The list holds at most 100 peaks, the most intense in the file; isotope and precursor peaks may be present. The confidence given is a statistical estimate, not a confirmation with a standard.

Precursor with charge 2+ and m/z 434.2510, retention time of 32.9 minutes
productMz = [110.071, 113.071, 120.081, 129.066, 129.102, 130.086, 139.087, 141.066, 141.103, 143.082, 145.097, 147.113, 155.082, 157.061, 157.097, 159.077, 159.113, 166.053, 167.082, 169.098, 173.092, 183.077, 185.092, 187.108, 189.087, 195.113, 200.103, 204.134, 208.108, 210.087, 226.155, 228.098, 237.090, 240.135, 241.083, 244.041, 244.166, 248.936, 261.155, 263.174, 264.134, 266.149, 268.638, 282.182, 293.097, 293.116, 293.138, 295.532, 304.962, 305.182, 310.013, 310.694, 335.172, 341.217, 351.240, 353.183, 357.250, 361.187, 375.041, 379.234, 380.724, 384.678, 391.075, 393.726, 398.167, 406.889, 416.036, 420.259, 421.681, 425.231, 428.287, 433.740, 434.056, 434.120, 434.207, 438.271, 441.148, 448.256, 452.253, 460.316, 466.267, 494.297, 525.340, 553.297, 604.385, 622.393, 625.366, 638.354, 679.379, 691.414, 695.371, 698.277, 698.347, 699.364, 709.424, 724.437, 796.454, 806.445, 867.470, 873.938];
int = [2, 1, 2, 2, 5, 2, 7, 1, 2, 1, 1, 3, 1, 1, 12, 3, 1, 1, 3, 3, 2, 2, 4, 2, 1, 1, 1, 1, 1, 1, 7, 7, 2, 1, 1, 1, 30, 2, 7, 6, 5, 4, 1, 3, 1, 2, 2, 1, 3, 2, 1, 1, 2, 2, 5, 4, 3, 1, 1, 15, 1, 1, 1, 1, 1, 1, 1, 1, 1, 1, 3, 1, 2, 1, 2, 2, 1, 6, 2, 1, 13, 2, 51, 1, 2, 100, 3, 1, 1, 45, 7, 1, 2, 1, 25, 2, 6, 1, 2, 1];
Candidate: ASSPPAIPK - 99%
PTMs: none; Precursor mass error: +1.5 ppm; Share of listed intensity explained: 71%; Protein: Zinc finger protein 592 (ZNF592, Q92610); Position in protein: 366-374; Species: Homo sapiens; Precursor neutral mass: 866.487 Da; Order not fixed by the main ion series: none
Fragment matches:
129.102,y1-H2O
130.086,y1-NH3
141.066,b2-H2O
141.103,PA-CO internal
147.113,y1
157.097,SP-CO internal
159.077,b2
167.082,SP-H2O internal
169.098,PA internal
185.092,SP internal
195.113,PP internal
226.155,y2-H2O
228.098,b3-H2O
244.166,y2
263.174,y5^2+
266.149,PPA internal
282.182,PAI internal
353.183,SPPA internal
357.250,y3
379.234,PPAI internal
428.287,y4
525.340,y5
622.393,y6
691.414,y7-H2O
709.424,y7
796.454,y8
Likely also present: ATGSVFTGK (2+), giving b2 173.092, y2 204.134, y3 305.182, y4 452.253, y6 638.354, y7 695.371

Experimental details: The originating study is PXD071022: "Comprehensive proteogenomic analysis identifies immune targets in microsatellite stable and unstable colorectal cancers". The biological material was derived from Homo sapiens. The sample: material: primary tumor tissue (colon); clinical group: gastrointestinal stromal tumor; extract: HLA class I peptides (W6/32 immunoprecipitation). Enzyme field: none; sample not digested. Acquired on Orbitrap Ascend.